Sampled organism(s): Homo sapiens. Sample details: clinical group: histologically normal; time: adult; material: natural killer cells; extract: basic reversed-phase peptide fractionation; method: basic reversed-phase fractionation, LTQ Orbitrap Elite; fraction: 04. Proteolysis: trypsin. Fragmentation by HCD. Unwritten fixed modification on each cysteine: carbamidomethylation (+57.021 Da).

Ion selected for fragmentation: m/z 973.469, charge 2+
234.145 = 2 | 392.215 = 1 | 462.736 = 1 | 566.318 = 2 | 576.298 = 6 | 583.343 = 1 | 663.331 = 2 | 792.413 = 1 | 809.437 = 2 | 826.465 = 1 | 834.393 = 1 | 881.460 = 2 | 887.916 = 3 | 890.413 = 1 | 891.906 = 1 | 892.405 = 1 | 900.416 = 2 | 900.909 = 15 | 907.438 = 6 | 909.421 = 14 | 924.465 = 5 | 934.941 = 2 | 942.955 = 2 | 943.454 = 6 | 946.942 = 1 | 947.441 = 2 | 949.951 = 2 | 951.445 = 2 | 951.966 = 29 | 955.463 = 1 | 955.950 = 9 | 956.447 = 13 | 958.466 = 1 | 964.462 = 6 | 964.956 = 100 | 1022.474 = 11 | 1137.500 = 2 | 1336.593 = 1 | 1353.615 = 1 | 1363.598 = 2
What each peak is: 234.145 is y2 | 392.215 is y4 | 566.318 is b4-NH3 | 576.298 is y6 | 583.343 is b4 | 663.331 is y7 | 792.413 is b6-NH3 | 809.437 is b6 | 891.906 is b18-NH3 2+ | 892.405 is b18-NH3 2+ 13C | 900.416 is b18 2+ | 907.438 is b7-NH3 | 924.465 is b7 | 951.445 is y11 | 964.462 is precursor-H2O 2+ | 964.956 is precursor-NH3 2+ | 1022.474 is y12 | 1137.500 is y13 | 1353.615 is b13-NH3 | 1363.598 is y15
Top hit: (carb)-RVQRPEDASGGSSPSGTSK
Conf.: 99%
Mods: carbamylation on the N-terminus
Monoisotopic mass: 1944.9249 Da
Share of listed intensity explained: 59%
Measured neutral mass: 1944.923 Da